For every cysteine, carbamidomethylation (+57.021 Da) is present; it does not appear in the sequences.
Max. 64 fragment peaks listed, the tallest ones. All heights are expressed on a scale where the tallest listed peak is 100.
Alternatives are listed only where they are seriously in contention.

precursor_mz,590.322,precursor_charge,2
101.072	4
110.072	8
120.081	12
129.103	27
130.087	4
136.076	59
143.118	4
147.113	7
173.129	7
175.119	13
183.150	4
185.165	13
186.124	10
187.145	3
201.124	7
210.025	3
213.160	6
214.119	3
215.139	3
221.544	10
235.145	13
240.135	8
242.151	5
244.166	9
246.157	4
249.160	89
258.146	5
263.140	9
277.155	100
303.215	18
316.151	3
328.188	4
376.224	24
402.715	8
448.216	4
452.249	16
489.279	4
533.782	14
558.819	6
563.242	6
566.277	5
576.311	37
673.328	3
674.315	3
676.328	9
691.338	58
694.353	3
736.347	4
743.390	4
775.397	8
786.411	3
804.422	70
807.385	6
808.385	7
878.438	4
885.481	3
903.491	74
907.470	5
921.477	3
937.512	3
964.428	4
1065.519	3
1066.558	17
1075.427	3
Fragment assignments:
- y1, 147.113
- y2, 303.215
- y4, 489.279
- y5, 576.311
- y6, 691.338
- y7, 804.422
- y7²⁺, 402.715
- y8, 903.491
- y8²⁺, 452.249
- y9, 1066.558
- y9²⁺, 533.782
- b2, 277.155
- b3, 376.224
- y1-H2O, 129.103
- y1-NH3, 130.087
- y6-H2O, 673.328
- y6-NH3, 674.315
- y7-H2O, 786.411
- y8-H2O, 885.481
- a2, 249.160
- VI-CO internal, 185.165
- VI internal, 213.160
- YV-CO internal, 235.145
- YV internal, 263.140
- IDS internal, 316.151
- VID internal, 328.188
- Y immonium, 136.076
Peptide call: IYVIDSADRK
Reliability: 0.99
Alternatives: none in contention
Molecular formula: C52H86N14O17
Calculated mass: 1178.6295 Da
Matched intensity: 77%
Bonds covered: 8 of 9
Source protein: ADP-ribosylation factor-like protein 3 (ARL3, P36405)
Residues: 89-98
Protein's organism: Homo sapiens
Measured neutral mass: 1178.629 Da
Residues whose order the peaks leave open: A7-D8

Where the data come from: Biological source: Homo sapiens. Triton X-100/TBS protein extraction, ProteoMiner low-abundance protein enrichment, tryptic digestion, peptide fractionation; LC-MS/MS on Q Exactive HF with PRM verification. Experimental condition: material: bladder tissue; method: LC-MS/MS, Q Exactive HF. Fragmentation used: HCD.